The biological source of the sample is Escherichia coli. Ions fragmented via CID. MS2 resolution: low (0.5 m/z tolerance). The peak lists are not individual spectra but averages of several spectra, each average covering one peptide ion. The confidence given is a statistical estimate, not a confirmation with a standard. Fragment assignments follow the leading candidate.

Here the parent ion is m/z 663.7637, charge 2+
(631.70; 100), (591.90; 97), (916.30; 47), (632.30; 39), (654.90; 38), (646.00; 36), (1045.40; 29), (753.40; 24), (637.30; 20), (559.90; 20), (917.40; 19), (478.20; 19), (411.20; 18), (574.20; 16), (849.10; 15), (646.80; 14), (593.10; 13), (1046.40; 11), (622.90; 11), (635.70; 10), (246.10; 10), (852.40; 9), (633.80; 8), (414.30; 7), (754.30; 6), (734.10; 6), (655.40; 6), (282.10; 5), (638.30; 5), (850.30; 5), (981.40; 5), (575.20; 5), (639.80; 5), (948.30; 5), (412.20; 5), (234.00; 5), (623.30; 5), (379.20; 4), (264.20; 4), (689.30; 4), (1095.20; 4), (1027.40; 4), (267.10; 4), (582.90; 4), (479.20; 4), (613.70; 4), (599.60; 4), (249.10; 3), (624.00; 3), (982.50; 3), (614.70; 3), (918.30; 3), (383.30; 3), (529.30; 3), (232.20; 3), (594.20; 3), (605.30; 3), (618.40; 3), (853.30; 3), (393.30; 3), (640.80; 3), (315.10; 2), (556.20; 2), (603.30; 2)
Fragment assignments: 232.20: y2+; 264.20: b3-H2O+; 282.10: b3+; 379.20: y3+; 411.20: b4+; 412.20: b4+ isotope; 478.20: y4+; 479.20: y4+ isotope; 556.20: b5-H2O+; 574.20: b5+; 591.90: y9++; 635.70: y10++; 654.90: parent-H2O++; 734.10: b6+; 753.40: y6+; 754.30: y6+ isotope; 849.10: b7+; 916.30: y7+; 917.40: y7+ isotope; 948.30: b8+; 1027.40: y8-H2O+; 1045.40: y8+; 1046.40: y8+ isotope
Proposed peptides:
#1 GSHEYC(+57.02)DVM(+15.99)GR, secure
Modified residues: carbamidomethylation on C6 and oxidation on M9 | Theoretical neutral mass: 1325.5129 Da | Explained intensity: 50% | Source protein: 2-amino-3-ketobutyrate coenzyme A ligase (kbl, P0AB77) | Order not shown by the fragments: G10-R11